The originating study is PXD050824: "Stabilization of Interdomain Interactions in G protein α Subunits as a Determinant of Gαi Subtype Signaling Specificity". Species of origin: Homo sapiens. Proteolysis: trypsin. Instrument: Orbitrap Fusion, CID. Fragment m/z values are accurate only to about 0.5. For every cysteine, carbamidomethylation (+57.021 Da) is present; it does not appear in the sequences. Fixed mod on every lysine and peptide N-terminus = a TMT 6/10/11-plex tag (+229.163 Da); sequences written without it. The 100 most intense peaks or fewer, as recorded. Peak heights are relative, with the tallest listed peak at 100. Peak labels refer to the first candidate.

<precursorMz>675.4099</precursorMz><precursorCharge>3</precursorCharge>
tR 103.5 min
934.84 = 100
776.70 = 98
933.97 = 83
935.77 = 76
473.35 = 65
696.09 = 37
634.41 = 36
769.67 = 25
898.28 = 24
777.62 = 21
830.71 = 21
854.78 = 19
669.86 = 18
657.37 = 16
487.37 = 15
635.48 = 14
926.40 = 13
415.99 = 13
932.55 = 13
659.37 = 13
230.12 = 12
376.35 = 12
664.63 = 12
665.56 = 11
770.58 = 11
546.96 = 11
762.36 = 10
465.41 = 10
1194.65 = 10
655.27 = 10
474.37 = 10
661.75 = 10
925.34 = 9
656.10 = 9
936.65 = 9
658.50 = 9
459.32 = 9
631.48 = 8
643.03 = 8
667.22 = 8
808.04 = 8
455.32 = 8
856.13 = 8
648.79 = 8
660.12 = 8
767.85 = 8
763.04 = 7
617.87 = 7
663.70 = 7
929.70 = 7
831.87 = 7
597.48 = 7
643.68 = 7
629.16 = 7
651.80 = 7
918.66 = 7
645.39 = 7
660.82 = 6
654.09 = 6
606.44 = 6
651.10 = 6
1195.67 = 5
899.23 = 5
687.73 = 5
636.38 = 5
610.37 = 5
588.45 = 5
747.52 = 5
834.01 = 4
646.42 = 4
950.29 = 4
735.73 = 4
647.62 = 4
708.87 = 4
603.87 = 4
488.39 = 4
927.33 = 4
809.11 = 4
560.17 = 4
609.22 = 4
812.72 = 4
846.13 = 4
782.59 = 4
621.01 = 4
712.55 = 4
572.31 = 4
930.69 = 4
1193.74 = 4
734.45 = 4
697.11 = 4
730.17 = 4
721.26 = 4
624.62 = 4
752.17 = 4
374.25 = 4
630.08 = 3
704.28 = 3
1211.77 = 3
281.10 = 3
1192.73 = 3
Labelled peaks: {"376.35": "y1 +K", "473.35": "y2 +P", "830.71": "y3 +K", "415.99": "y3(2+)", "929.70": "y4 +V", "465.41": "y4(2+)", "546.96": "y5(2+) +Y", "696.09": "y8(2+) +PSN", "769.67": "y9(2+) +F", "854.78": "y11(2+) +GI", "374.25": "b2 +SG", "487.37": "b3 +I", "634.41": "b4 +F", "932.55": "b7 +PSN", "1194.65": "b9 +YV", "776.70": "b10(2+) +K", "455.32": "y2-H2O", "459.32": "a3", "474.37": "y2 isotope", "488.39": "b3 isotope", "635.48": "b4 isotope", "831.87": "y3 isotope", "930.69": "y4 isotope", "1195.67": "b9 isotope"}
Plausible peptides: {"SGIFPSNYVKPK": "99%"}
Modified residues: only the fixed ones
Calculated monoisotopic mass: 2023.2075 Da
Precursor mass error: +0.2 ppm
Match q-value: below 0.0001
Protein: Intersectin-2 (ITSN2, Q9NZM3)
Location: 1026-1037
Species: Homo sapiens
Measured neutral mass: 2023.208 Da